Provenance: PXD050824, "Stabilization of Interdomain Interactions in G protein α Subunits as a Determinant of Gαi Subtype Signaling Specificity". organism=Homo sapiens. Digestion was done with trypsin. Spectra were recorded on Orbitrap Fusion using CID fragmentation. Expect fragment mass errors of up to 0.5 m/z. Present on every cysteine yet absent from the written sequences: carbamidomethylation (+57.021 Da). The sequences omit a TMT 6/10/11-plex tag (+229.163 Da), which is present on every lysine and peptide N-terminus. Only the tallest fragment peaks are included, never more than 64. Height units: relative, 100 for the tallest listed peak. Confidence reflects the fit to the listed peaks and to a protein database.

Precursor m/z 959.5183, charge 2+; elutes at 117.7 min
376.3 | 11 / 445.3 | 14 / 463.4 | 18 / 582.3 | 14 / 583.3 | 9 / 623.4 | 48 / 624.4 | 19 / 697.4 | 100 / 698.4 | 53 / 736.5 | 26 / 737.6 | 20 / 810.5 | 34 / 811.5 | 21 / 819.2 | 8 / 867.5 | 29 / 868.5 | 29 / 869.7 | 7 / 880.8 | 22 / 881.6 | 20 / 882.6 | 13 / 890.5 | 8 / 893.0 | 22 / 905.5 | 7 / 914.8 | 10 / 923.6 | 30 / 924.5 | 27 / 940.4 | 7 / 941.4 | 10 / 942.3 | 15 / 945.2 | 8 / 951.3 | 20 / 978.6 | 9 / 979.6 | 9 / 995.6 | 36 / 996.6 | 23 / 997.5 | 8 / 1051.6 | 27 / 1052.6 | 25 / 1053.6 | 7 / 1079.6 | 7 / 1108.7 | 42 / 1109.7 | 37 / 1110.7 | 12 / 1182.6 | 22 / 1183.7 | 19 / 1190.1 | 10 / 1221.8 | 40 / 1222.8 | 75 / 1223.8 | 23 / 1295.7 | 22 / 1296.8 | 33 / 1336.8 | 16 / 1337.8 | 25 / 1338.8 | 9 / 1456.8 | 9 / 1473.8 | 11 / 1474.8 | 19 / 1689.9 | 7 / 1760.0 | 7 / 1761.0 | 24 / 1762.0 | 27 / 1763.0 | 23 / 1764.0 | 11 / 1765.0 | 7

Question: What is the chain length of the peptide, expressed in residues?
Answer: It contains 12 residues.

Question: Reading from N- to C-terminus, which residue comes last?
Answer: K, lysine.

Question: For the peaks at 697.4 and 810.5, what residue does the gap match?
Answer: Gap of 113.1 observed, consistent with residue mass 113.1 for leucine or isoleucine (L/I).

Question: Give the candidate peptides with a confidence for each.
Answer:
#1 SQHDILQMICSK: 99%

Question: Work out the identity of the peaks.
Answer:
376.3 y1
445.3 b2
463.4 y2
582.3 b3
623.4 y3
624.4 y3 iso1
697.4 b4
698.4 b4 iso1
736.5 y4
810.5 b5
811.5 b5 iso1
867.5 y5
905.5 b6-H2O
923.6 b6
978.6 y6-NH3
995.6 y6
996.6 y6 iso1
1051.6 b7
1108.7 y7
1109.7 y7 iso1
1182.6 b8
1183.7 b8 iso1
1221.8 y8
1295.7 b9
1336.8 y9
1456.8 y10-NH3
1473.8 y10